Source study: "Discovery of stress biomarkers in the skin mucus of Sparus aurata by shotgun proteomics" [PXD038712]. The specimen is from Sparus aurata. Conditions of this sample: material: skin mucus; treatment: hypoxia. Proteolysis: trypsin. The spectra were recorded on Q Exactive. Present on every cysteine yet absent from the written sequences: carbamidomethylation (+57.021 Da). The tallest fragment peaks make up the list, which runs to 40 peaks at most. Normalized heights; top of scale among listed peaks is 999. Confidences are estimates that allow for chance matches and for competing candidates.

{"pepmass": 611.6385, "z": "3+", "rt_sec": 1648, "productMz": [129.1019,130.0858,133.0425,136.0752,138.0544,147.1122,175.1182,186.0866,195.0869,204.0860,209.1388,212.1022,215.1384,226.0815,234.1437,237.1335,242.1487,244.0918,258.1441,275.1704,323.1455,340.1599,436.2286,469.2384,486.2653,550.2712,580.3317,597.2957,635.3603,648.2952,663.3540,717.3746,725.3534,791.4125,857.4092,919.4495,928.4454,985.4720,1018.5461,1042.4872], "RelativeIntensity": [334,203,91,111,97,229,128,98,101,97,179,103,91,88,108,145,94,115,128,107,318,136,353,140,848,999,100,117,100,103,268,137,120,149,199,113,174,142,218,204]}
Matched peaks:
* 129.10 = y(1)-H2O
* 130.09 = y(1)-NH3
* 147.11 = y(1)
* 186.09 = int NA
* 195.09 = b(2)
* 212.10 = int PN
* 242.15 = int LQ
* 244.09 = int DQ
* 258.14 = y(2)-NH3
* 275.17 = y(2)
* 323.15 = b(4)
* 340.16 = int QPN
* 436.23 = b(5)
* 469.24 = y(4)-NH3
* 486.27 = y(4)
* 550.27 = b(6)
* 597.30 = y(5)-NH3
* 635.36 = a(7)
* 663.35 = b(7)
* 725.35 = y(6)-NH3
* 791.41 = b(8)
* 857.41 = y(7)
* 928.45 = y(8)
* 1042.49 = y(9)
Potential peptides:
1. HGGAINLQNADQQPNQK - secure
Modifications: none
Elemental formula: C75H121N27O27
Precursor mass error: +0.6 ppm
Intensity explained: 74%
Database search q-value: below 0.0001
Source protein: Polypeptide N-acetylgalactosaminyltransferase (GALNT7, A0A671V8W3)